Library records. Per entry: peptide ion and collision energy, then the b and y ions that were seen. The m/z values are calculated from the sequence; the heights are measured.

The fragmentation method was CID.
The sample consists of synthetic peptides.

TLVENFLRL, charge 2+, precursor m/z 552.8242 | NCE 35
215.139 320 b(2)
288.203 270 y(2)
314.207 150 b(3)
401.287 160 y(3)
443.250 100 b(4)
445.758 300 y(7)(2+)
487.277 999 b(8)(2+)
502.300 40 y(8)(2+)
548.355 40 y(4)
662.398 240 y(5)
704.361 60 b(6)
791.441 460 y(6)
817.445 90 b(7)
890.509 939 y(7)
973.547 40 b(8)

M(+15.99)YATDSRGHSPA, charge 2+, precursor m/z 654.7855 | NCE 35
187.108 166 y(2)
274.140 259 y(3)
311.106 240 b(2)
356.180 74 y(7)(2+)
382.143 204 b(3)
468.220 37 y(5)
499.736 222 y(10)(2+)
518.219 185 b(9)(2+)
561.735 999 b(10)(2+)
598.218 222 b(5)
610.262 426 b(11)(2+)
624.321 74 y(6)
711.353 296 y(7)
826.380 74 y(8)
841.351 19 b(7)
898.372 74 b(8)
927.428 389 y(9)
998.465 296 y(10)
1035.431 370 b(9)
1122.463 574 b(10)

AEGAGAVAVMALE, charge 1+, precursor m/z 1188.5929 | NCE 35
556.273 30 b(7)
627.310 120 b(8)
633.328 60 y(6)
726.378 170 b(9)
732.396 20 y(7)
857.419 310 b(10)
928.456 490 b(11)
988.513 40 y(11)
1041.540 999 b(12)